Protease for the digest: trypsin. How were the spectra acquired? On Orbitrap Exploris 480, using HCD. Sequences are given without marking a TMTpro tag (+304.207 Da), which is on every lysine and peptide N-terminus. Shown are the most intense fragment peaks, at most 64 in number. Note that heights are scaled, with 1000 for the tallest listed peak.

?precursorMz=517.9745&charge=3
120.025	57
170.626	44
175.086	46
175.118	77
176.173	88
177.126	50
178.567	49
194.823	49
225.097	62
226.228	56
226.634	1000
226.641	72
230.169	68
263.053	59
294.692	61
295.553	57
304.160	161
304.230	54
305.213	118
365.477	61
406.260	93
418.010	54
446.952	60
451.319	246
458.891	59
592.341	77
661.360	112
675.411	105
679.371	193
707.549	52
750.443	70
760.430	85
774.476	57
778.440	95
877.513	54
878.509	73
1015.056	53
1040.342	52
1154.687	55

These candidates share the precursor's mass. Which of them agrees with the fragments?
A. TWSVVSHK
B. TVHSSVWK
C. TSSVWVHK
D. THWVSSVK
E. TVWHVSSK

Answer: A (TWSVVSHK). Per candidate, the matched b and y ions number 9 for A, 2 for B, 3 for C, 2 for D and 2 for E.

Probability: 99%
Peak annotations: 294.692 y(2)++ | 305.213 cleaved tag | 406.260 b(1) | 451.319 y(1) | 592.341 b(2) | 661.360 b(3)-H2O | 675.411 y(3) | 679.371 b(3) | 750.443 a(4) | 760.430 b(4)-H2O | 774.476 y(4) | 778.440 b(4) | 877.513 b(5)